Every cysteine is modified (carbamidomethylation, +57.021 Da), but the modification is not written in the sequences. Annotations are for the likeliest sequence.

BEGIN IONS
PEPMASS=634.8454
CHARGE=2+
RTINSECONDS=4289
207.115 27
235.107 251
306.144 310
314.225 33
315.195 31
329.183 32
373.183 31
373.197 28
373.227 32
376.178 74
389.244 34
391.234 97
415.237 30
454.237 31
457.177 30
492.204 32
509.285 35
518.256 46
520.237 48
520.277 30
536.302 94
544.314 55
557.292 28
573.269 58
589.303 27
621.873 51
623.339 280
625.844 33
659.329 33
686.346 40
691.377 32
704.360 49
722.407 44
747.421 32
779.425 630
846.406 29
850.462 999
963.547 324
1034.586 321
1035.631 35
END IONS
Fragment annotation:
y4	536.30
y5 +S	623.34
y6 +V	722.41
y7 +G	779.43
y8 +A	850.46
y9 +L	963.55
y10 +A	1034.59
b2 +AY	235.11
b3 +A	306.14
y10-NH3 2+	509.29
a2	207.12
parent-H2O 2+	625.84
Proposed peptides:
- AYALAGVSFEIK (prob. 99%)
Molecular formula: C60H93N13O17
Monoisotopic mass: 1267.6812 Da
Matched intensity: 75%
Bonds covered: 7 of 11
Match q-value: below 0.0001
From protein: Uncharacterized protein (LOC515570, F1MF76)
Position in protein: 872-883
Protein's organism: Bos taurus

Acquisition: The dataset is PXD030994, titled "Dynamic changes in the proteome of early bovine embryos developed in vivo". Sample species: Bos taurus. Proteolysis: trypsin. The instrument used was timsTOF Pro.